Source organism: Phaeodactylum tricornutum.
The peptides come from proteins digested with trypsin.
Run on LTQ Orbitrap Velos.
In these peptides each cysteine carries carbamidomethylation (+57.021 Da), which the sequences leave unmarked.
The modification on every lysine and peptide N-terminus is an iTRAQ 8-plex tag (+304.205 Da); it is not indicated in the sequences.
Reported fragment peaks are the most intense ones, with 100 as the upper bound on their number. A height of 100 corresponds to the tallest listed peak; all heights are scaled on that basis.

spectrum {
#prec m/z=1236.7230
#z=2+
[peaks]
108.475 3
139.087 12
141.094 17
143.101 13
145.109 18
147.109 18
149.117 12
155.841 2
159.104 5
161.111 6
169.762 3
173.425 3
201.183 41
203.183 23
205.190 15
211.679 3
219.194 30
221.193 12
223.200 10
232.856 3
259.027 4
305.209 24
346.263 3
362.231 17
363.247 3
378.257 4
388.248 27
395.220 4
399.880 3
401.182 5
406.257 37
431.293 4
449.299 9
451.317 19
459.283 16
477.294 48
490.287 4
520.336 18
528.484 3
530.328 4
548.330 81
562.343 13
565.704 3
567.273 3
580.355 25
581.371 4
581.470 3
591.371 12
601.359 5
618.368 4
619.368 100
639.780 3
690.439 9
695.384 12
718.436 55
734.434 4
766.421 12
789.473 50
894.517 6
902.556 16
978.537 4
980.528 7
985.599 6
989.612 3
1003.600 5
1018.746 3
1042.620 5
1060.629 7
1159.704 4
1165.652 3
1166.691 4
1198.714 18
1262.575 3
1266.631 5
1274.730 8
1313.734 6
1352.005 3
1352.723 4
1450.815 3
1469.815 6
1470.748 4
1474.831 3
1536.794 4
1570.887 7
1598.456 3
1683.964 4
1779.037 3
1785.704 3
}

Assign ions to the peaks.
451.32 y1 +K; 580.36 y2 +E; 695.38 y3 +D; 766.42 y4 +A; 1198.71 y5 +K; 1313.73 y6 +D; 1469.82 y8 +GV; 1570.89 y9 +T; 1683.96 y10 +L; 406.26 b1 +T; 477.29 b2 +A; 548.33 b3 +A; 619.37 b4 +A; 718.44 b5 +V; 789.47 b6 +A; 902.56 b7 +L; 1003.60 b8 +T; 1060.63 b9 +G; 1159.70 b10 +V; 1274.73 b11 +D; 562.34 y2-18; 459.28 b2-18; 530.33 b3-18; 601.36 b4-18; 985.60 b8-18; 1042.62 b9-18; 378.26 a1; 449.30 a2; 520.34 a3; 591.37 a4; 690.44 a5; 305.21 whole tag

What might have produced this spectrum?
#1 TAAAVALTGVDKADEK, 0.99

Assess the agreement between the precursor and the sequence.
Using the theoretical m/z of 1236.7254, one obtains an error of -2.0 ppm.

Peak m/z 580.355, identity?
Peak m/z 580.355 -> y2: the last 2 residues (EK), charge 1+.

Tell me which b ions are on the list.
b1, b2, b3, b4, b5, b6, b7, b8, b9, b10 and b11.

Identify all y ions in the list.
y1, y2, y3, y4, y5, y6, y8, y9 and y10.